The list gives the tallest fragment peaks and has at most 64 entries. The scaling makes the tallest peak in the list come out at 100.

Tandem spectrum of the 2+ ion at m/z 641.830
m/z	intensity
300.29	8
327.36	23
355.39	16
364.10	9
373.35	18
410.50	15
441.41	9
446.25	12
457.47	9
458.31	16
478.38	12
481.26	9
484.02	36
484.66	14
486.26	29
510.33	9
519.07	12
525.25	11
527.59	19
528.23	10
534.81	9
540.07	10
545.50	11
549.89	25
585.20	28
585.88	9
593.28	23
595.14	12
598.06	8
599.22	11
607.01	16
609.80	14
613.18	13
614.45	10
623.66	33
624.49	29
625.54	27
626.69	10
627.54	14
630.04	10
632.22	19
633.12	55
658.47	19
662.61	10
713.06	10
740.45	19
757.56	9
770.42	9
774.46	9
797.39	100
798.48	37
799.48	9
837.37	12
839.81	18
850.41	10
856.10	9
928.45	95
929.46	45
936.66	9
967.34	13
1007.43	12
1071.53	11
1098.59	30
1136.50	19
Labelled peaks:
y4: 446.25
y5 +M(ox): 593.28
y6 +F: 740.45
y7 +G: 797.39
y8 +M: 928.45
y10 +GL: 1098.59
y10^2+: 549.89
b4: 355.39
b5 +M: 486.26
b8 +GFM(ox): 837.37
b10 +GL: 1007.43
b11 +E: 1136.50
b6-18: 525.25
a5: 458.31
parent-18^2+: 633.12
y7 iso1: 798.48
y8 iso1: 929.46
Top candidate: IAGLMGFM(ox)GLEK
Estimated probability: 99%
Competing matches: none found
Modifications: oxidation on M8
Molecular formula: C57H95N13O16S2
Calculated mass: 1281.6461 Da
Explained intensity: 46%
Bond coverage: 8 of 11
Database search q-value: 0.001

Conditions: Organisms in this study: Bathymodiolus thermophilus and Bathymodiolus azoricus. Sample conditions: material: gill tissue. Protein digestion was performed with trypsin. Expect fragment mass errors of up to 0.5 m/z.